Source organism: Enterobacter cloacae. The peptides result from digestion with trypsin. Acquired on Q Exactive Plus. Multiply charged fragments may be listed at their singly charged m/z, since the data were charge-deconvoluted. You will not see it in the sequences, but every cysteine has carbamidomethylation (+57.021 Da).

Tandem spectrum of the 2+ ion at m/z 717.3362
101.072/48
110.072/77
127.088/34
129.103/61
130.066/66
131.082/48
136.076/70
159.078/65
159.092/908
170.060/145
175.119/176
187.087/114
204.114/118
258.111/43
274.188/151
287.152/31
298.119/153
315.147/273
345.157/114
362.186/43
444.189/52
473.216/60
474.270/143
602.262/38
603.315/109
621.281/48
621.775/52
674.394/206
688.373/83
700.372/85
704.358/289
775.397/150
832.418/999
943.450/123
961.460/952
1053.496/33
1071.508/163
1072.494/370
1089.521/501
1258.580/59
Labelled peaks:
ion	m/z
y1	175.119
y2	274.188
y4	474.270
y5	603.315
y6	704.358
y7	775.397
y8	832.418
y9	961.460
y10	1089.521
b2	159.078
b3	345.157
b4	473.216
b5	602.262
y9-H2O	943.450
y10-H2O	1071.508
y10-NH3	1072.494
y11-NH3	1258.580
a2	131.082
QE internal	258.111
WQ-CO internal	287.152
WQ internal	315.147
WQE internal	444.189
imm(Q)	101.072
imm(W)	159.092
Candidate: SAWQEGATEAEVR
Match probability: 0.99
Elemental formula: C60H92N18O23
Monoisotopic mass: 1432.6583 Da
Mass error: -0.3 ppm